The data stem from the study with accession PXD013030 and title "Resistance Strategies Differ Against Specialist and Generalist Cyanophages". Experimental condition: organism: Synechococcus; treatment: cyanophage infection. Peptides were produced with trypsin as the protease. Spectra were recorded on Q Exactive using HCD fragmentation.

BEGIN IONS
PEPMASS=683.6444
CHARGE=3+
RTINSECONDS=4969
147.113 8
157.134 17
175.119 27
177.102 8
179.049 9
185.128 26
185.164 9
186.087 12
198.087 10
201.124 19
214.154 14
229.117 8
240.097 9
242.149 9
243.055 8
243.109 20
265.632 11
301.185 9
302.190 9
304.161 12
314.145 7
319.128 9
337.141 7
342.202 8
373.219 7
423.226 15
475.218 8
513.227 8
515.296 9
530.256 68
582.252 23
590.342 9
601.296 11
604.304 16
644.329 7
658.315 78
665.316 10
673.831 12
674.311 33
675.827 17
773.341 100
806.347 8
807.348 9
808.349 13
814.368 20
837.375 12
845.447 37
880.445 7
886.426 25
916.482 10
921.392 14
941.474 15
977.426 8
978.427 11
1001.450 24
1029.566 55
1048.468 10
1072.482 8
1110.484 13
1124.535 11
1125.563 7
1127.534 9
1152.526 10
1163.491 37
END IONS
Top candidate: (cam)-GQAEKQDYADIDGAPEER
Confidence in the match: 70%
Other possibilities: nothing close
Observed mass: 2047.911 Da
Assigned peaks:
y(1) 175.119
internal DI-28 201.124
internal DI 229.117
b(2) 243.109
y(4)^2+ 265.632
y(2) 304.161
b(3) 314.145
y(4)-17 513.227
y(4) 530.256
b(10)^2+ 582.252
y(5) 601.296
y(6) 658.315
y(7) 773.341
b(7) 814.368
y(8) 886.426
b(8) 977.426
y(9) 1001.450
b(9) 1048.468
y(10) 1072.482
b(10) 1163.491